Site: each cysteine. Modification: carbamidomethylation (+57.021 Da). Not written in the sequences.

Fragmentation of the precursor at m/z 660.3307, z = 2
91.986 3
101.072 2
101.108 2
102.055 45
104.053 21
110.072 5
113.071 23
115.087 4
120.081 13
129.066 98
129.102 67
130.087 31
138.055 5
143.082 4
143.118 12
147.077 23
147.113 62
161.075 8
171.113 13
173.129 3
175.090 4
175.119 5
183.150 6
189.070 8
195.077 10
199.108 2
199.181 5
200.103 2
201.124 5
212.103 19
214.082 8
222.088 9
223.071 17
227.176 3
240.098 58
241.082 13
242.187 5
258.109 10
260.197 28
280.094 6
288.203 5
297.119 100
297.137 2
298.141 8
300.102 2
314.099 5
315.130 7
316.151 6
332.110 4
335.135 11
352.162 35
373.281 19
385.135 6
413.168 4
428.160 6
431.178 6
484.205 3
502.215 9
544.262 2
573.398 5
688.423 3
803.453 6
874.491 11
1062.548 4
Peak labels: y_1+ +K 147.11, y_2+ +I 260.20, y_3+ +I 373.28, y_5+ +TV 573.40, y_6+ +D 688.42, y_7+ +D 803.45, y_8+ +A 874.49, y_10+ +GM 1062.55, b_2+ +EQ 258.11, b_3+ +G 315.13, y_1-H2O+ 129.10, y_1-NH3+ 130.09, y_2-H2O+ 242.19, b_2-H2O+ 240.10, b_2-NH3+ 241.08, b_3-H2O+ 297.12, b_4-H2O+ 428.16, a_1+ 102.06, int. GM-CO 161.08, int. TV-CO 173.13, int. GM 189.07, int. II-CO 199.18, int. TV 201.12, int. II 227.18, int. DTV-H2O 298.14, int. DDT-H2O 314.10, int. DTV 316.15, int. DDT 332.11, int. DDTV 431.18, Q immonium 101.07, K immonium 101.11, M immonium 104.05
Shortlist:
  EQGMADDTVIIK - 99%
Mods: none | Elemental formula: C55H94N14O21S | Calculated mass: 1318.6439 Da | Matched intensity: 60% | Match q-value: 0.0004 | Measured neutral mass: 1318.647 Da | Order not fixed by the main ion series: E1-Q2, T8-V9

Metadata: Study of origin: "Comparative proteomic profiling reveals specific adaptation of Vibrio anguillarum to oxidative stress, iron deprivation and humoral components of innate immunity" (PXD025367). The study examines how the fish pathogen Vibrio anguillarum adapts its proteome to conditions mimicking vibriosis: growth phase, oxidative stress, iron limitation and exposure to salmon serum (complement). Cell pellets and secretomes were profiled by label-free proteomics. Recorded for this sample: organism: Vibrio anguillarum. Digestion of the proteins employed trypsin. The spectra come from Q Exactive, and fragmentation was by HCD.